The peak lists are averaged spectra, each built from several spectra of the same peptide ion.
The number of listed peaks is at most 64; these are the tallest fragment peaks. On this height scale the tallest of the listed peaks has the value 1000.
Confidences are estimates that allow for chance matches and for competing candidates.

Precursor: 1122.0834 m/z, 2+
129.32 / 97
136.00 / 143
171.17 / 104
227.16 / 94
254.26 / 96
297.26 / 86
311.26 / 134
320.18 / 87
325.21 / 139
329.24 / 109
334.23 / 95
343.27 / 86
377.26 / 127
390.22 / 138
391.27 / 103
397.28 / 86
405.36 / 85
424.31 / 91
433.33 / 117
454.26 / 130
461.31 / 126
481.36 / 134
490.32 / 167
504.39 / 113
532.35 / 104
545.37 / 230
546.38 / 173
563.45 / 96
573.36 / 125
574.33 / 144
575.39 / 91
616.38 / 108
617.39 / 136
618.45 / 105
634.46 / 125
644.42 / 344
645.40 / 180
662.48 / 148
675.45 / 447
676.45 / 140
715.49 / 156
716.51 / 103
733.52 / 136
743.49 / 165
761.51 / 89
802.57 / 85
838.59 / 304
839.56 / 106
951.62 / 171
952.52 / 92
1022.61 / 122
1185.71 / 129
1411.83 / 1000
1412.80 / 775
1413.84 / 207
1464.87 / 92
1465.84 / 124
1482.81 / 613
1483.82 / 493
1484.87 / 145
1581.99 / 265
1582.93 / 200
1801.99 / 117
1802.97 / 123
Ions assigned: {"b2": 171.17, "b4-H2O": 311.26, "b4": 329.24, "y3": 377.26, "b5-H2O": 424.31, "b6-H2O": 481.36, "y4": 490.32, "y5": 618.45, "a7": 634.46, "b7-H2O": 644.42, "b7-H2O isotope": 645.40, "b7": 662.48, "y6": 675.45, "y6 isotope": 676.45, "a8": 733.52, "b8-H2O": 743.49, "b8": 761.51, "y7": 838.59, "y7 isotope": 839.56, "y8": 951.62, "y8 isotope": 952.52, "y9": 1022.61, "y10": 1185.71, "y12": 1411.83, "y12 isotope": 1412.80, "y13-H2O": 1464.87, "y13-NH3": 1465.84, "y13": 1482.81, "y13 isotope": 1483.82, "y14": 1581.99, "y14 isotope": 1582.93, "y16": 1801.99, "y16 isotope": 1802.97}
Potential peptides:
- VAGTLGYVAPEYALYGQLTEK - very high, 99%
Chemical formula: C104H159N23O32; Calculated mass: 2242.1522 Da; Backbone bonds with an ion: 14 of 20

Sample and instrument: Organism(s): Zea mays. Fragmentation by HCD. Fragments were measured at unit resolution, so match them within 0.5 m/z.